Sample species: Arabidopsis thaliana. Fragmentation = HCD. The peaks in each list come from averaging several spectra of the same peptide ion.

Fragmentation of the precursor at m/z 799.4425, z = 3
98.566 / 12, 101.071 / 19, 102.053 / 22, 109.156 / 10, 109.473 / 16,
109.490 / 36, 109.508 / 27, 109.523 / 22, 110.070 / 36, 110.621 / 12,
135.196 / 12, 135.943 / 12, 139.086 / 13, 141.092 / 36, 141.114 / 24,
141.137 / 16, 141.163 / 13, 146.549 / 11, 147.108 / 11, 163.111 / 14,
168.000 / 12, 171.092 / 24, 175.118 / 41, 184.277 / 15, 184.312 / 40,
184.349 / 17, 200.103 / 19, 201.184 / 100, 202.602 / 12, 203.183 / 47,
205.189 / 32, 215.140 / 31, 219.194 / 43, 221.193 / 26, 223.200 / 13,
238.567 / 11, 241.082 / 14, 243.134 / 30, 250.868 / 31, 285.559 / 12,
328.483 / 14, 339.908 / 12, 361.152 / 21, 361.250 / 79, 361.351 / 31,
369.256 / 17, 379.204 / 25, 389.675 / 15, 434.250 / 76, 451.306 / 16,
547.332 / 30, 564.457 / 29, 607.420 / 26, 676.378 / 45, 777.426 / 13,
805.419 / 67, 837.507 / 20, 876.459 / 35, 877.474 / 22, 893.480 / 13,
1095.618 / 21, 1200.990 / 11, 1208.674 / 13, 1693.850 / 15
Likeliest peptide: [iTRAQ8plex]-ELEEAQALLEETEK[iTRAQ8plex]R
Confidence in the match: near certain
Alternatives: none
Bonds covered: 9 of 14
Protein match: Eukaryotic translation initiation factor 3 subunit A (TIF3A1, Q9LD55)
Protein's organism: Arabidopsis thaliana
What each peak is:
  101.071 imm(Q)
  102.053 imm(E)
  175.118 y1
  434.250 b1
  547.332 b2
  607.420 y2
  676.378 b3
  777.426 a4
  805.419 b4
  837.507 y4
  876.459 b5
  877.474 b5 isotope
  1208.674 y7